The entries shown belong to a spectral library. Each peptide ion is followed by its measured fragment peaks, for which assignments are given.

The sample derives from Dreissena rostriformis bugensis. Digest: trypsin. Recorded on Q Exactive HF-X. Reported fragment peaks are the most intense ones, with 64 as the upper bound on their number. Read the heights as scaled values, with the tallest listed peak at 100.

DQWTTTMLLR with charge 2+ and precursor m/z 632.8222
102.055,12%;
104.053,16% <immonium M>;
110.071,16%;
120.081,68%;
127.086,12%;
129.066,12%;
129.102,35%;
130.065,27%;
130.086,17%;
133.061,82%;
136.075,23%;
143.118,12%;
147.112,26%;
155.081,22%;
157.133,26%;
159.077,11%;
159.091,85% <immonium W>;
169.133,37%;
171.112,16%;
173.128,11%;
175.119,62% <y1>;
183.112,11%;
185.129,36%;
185.164,13%;
197.128,24%;
199.072,13%;
200.139,43%;
201.124,20%;
209.055,10%;
215.140,10%;
216.097,12% <a2>;
226.082,16% <b2-18>;
227.067,36% <b2-17>;
228.133,10%;
244.092,100% <b2>;
249.123,17%;
254.150,36%;
262.085,19%;
288.203,27% <y2>;
290.080,18%;
343.233,34%;
373.222,13%;
401.285,11% <y3>;
409.576,12%;
437.147,15%;
439.217,16%;
484.251,13%;
527.352,15%;
532.326,19% <y4>;
540.241,15%;
627.380,17%;
714.413,16%;
715.410,19%;
734.421,67% <y6>;
828.489,17%;
835.469,95% <y7>;
837.468,17%;
853.412,16%;
974.558,11%;
975.573,33%;
982.444,18%;
1000.422,12%;
1021.547,85% <y8>;
1082.507,11%
Reliability: near certain

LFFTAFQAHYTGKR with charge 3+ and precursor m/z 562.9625
101.071,7% <immonium Q>;
102.055,8%;
104.053,6%;
110.072,18% <immonium H>;
120.081,100% <immonium F>;
129.102,50%;
130.086,8%;
136.076,21% <immonium Y>;
147.113,16%;
157.097,8%;
173.128,8%;
175.119,32% <y1>;
183.149,10%;
191.118,6%;
197.129,7%;
199.181,23%;
201.123,17%;
207.112,6%;
210.025,10%;
215.139,10%;
221.128,10%;
227.175,7%;
231.113,10%;
233.165,58% <a2>;
244.165,7%;
261.159,17% <b2>;
276.135,7% <int. FQ>;
284.125,10%;
302.152,13%;
310.175,8%;
338.183,8%;
381.207,7% <y6^2+>;
422.211,6%;
451.263,8%;
461.283,10% <y4>;
464.253,6%;
522.256,8%;
554.287,16% <y9^2+>;
554.792,19% <y9^2+ 13C>;
587.301,6%;
589.809,16% <y10^2+>;
604.322,5%;
624.349,17% <y5>;
636.320,6%;
636.832,6%;
640.328,18% <y11^2+>;
656.319,6%;
660.871,9%;
713.870,18% <y12^2+>;
720.356,7%;
740.389,7%;
741.393,13%;
761.406,23% <y6>;
770.465,7%;
777.376,10%;
786.507,5%;
832.438,28% <y7>;
838.416,5% <b7-17>;
855.436,16% <b7>;
899.477,6%;
960.504,16% <y8>;
968.517,10%;
1107.557,10% <y9>;
1178.606,6% <y10>
Reliability: near certain